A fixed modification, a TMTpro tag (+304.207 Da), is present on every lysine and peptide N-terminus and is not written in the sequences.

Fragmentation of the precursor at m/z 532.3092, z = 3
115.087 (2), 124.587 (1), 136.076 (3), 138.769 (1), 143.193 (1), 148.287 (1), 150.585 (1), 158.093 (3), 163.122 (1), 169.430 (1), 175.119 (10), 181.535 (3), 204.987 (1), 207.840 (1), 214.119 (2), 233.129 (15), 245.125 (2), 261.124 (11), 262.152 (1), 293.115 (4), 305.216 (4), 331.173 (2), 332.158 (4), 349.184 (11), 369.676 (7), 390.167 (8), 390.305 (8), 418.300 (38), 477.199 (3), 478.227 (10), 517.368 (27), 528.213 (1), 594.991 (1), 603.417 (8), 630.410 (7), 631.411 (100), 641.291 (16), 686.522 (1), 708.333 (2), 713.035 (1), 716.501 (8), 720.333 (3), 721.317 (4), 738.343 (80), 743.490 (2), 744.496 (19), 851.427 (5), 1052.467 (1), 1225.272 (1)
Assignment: LVNILPYESSR
P(correct): 99%
Not ruled out: none
Formula: C66[13C]7H120N16[15N]2O21
Precursor error: +0.4 ppm
Explained intensity: 93%
Organism: Mus musculus
Precursor neutral mass: 1593.906 Da
Residues the ladder does not order: none
Fragment annotation:
- b3, 631.411
- y6, 738.343
- b1, 418.300
- b2, 517.368
- b4, 744.496
- y5, 641.291
- int. PY-CO, 233.129
- y3, 349.184
- int. PY, 261.124
- y4, 478.227
- y1, 175.119
- int. PYE, 390.167
- a4, 716.501
- a1, 390.305
- a3, 603.417
- y6++, 369.676
- y7, 851.427
- tag ion, 305.216
- y6-NH3, 721.317
- int. YE, 293.115
- y3-NH3, 332.158
- immonium Y, 136.076
- int. PYES, 477.199
- y1-NH3, 158.093
- y6-H2O, 720.333
- y2-NH3, 245.125
- int. VN, 214.119
- y3-H2O, 331.173
- y2, 262.152

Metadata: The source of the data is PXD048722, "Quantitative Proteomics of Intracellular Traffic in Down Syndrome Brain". Origin (species): Mus musculus. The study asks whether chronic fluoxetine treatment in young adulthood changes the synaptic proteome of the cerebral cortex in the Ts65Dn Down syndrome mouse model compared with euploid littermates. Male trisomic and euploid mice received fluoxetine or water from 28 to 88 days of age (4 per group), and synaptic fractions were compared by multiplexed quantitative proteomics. Recorded for this sample: strain: Ts65Dn x B6C3F1 offspring; material: cerebral cortex synaptic fraction; extract: Triton-insoluble synaptic fraction. The digest was prepared with trypsin. Source instrument: Orbitrap Fusion.